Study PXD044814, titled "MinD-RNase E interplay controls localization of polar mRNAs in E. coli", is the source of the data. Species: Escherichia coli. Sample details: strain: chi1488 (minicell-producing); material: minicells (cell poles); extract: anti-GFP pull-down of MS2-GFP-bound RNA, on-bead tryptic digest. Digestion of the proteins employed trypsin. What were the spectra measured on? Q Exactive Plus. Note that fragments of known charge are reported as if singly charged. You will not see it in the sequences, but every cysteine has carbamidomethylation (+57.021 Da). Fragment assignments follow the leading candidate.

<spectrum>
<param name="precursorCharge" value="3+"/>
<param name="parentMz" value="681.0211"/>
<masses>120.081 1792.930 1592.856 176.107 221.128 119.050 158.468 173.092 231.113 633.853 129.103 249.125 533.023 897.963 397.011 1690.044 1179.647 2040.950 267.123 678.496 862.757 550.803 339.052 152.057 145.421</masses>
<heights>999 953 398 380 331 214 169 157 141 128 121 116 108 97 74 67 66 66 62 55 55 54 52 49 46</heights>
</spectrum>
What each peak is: 120.081 is immonium F; 1792.930 is y16; 1592.856 is y14; 221.128 is a2; 173.092 is int TA; 231.113 is b2-H2O; 129.103 is y1-H2O; 249.125 is b2; 1179.647 is y10
Top candidate: FTAEGVQEIDYKDIATLK
Reliability: tentative, 60%
Measured neutral mass: 2040.041 Da